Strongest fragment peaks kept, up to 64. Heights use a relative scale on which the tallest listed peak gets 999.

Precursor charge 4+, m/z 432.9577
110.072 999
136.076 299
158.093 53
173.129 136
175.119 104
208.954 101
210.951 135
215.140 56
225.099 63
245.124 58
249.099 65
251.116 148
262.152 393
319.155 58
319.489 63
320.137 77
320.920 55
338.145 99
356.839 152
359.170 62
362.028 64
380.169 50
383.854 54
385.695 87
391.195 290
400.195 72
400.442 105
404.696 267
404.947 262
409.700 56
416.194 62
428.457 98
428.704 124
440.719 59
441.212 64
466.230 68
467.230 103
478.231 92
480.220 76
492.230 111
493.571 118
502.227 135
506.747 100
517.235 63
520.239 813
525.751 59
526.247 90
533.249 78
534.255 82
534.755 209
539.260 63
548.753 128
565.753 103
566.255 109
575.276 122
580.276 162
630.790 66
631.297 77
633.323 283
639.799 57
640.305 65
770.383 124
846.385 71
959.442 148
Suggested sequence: (+42.01)-AHSIEHNQHIEESR, confident
Modified residues: acetylation on the N-terminus | Molecular formula: C71H109N25O26 | Mass error: +2.4 ppm | Backbone bonds with an ion: 13 of 13 | From protein: Protein Smaug homolog 1 (SAMD4A, Q9UPU9) | Position in protein: 110-123 | Protein's organism: Homo sapiens | Observed mass: 1727.802 Da | Order not shown by the fragments: none
Ion assignments: 175.119 y1 +R | 262.152 y2 +S | 391.195 y3 +E | 520.239 y4 +E | 633.323 y5 +I | 770.383 y6 +H | 385.695 y6²⁺ | 506.747 y8²⁺ +NQ | 575.276 y9²⁺ +H | 383.854 y9³⁺ | 639.799 y10²⁺ +E | 493.571 y12³⁺ +SI | 539.260 y13³⁺ +H | 404.696 y13⁴⁺ | 251.116 b2 +(+42.01)-AH | 338.145 b3 +S | 580.276 b5 +IE | 359.170 b6²⁺ +H | 416.194 b7²⁺ +N | 959.442 b8 +Q | 480.220 b8²⁺ | 548.753 b9²⁺ +H | 158.093 y1-NH3 | 245.124 y2-NH3 | 502.227 y4-H2O | 440.719 y7-H2O²⁺ | 441.212 y7-NH3²⁺ | 630.790 y10-H2O²⁺ | 320.137 b3-H2O | 428.457 precursor-H2O⁴⁺ | 428.704 precursor-NH3⁴⁺ | 225.099 HS internal | 380.169 HNQ internal | 467.230 HSIE internal | 110.072 imm H | 404.947 y13⁴⁺+i | 631.297 y10-H2O²⁺+i | 640.305 y10²⁺+i

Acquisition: Sample source (organism): Homo sapiens. Precursor fragmentation: HCD.